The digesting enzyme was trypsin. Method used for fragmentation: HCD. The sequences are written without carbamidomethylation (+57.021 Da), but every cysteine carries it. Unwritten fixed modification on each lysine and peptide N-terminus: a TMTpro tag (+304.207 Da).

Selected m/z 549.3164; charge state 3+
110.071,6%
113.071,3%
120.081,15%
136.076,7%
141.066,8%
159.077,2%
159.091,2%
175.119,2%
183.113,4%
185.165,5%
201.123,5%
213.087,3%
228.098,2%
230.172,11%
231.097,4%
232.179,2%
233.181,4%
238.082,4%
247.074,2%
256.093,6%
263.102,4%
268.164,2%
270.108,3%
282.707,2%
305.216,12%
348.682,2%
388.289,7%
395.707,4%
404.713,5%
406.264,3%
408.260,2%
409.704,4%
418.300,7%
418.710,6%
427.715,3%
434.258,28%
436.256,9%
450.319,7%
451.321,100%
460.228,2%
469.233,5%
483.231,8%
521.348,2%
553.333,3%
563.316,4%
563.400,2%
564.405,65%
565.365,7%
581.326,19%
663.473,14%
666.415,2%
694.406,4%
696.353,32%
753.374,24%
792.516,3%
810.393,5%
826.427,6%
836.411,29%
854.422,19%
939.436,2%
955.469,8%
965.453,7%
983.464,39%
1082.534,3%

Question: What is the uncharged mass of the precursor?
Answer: 1644.927 Da, the result of (m/z minus 1.00728) times 3.

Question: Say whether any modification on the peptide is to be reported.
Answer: No, none.

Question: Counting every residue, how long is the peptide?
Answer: Residue count: 9.

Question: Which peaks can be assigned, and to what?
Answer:
| m/z | ion |
|---|---|
| 451.321 | y1 +K |
| 564.405 | y2 +L |
| 282.707 | y2++ |
| 663.473 | y3 +V |
| 792.516 | y4 +E |
| 434.258 | b1 +E |
| 581.326 | b2 +F |
| 696.353 | b3 +D |
| 753.374 | b4 +G |
| 854.422 | b5 +T |
| 983.464 | b6 +E |
| 1082.534 | b7 +V |
| 563.316 | b2-H2O |
| 836.411 | b5-H2O |
| 965.453 | b6-H2O |
| 406.264 | a1 |
| 553.333 | a2 |
| 826.427 | a5 |
| 955.469 | a6 |
| 141.066 | int GT-H2O |
| 159.077 | int GT |
| 213.087 | int TE-H2O |
| 231.097 | int TE |
| 263.102 | int FD |
| 120.081 | immonium F |
| 305.216 | cleaved tag |

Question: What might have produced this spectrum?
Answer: EFDGTEVLK (confidence 0.99)

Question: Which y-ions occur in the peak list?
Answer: y1, y2, y3 and y4.

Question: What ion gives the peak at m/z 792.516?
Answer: The peak at m/z 792.516 is assigned to y4, which represents the last 4 residues (EVLK), charge 1+.

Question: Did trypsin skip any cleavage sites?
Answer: Zero.